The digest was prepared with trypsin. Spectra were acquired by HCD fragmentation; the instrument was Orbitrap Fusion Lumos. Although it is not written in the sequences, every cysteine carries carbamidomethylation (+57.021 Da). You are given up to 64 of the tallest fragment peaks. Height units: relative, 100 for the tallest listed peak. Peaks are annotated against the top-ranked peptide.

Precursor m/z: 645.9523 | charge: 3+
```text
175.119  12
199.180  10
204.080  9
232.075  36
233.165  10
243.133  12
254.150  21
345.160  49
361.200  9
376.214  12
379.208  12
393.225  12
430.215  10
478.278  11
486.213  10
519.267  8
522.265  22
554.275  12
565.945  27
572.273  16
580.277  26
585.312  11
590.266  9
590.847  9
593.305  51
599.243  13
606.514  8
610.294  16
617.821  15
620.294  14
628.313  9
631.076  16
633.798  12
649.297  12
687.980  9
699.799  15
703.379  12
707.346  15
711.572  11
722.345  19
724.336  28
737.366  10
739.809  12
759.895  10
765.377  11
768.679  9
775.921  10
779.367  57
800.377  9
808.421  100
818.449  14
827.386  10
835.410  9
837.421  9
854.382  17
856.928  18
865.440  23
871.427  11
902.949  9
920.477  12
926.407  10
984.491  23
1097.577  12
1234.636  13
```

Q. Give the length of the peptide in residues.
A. Its length is 17 residues.

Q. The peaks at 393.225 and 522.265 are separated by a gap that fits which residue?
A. For a gap of 129.040, the match is glutamate (E), with residue mass 129.043.

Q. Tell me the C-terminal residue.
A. Arginine, symbol R.

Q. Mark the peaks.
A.
y1	175.119
a2	204.080
b2	232.075
b3	345.160
y3	393.225
y4	522.265
y5	593.305
y6	722.345
y13++	739.809
y7	779.367
y8	926.407

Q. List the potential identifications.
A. ACLISMGYNM[Oxidation]GEAEFAR - 0.85; alternatively ACLISM[Oxidation]GYNMGEAEFAR - 0.10
Same sequence; the site is what is uncertain.
Probably mixed in: QHIVNDM[Oxidation]NPGNLHLFINAYNSR, charge 4, m/z 646.57; its peaks: b3 379.208, b4 478.278, y5 610.294, b6 707.346, y6 724.336, y7 837.421, b7 854.382, y8 984.491, y9 1097.577, y10 1234.636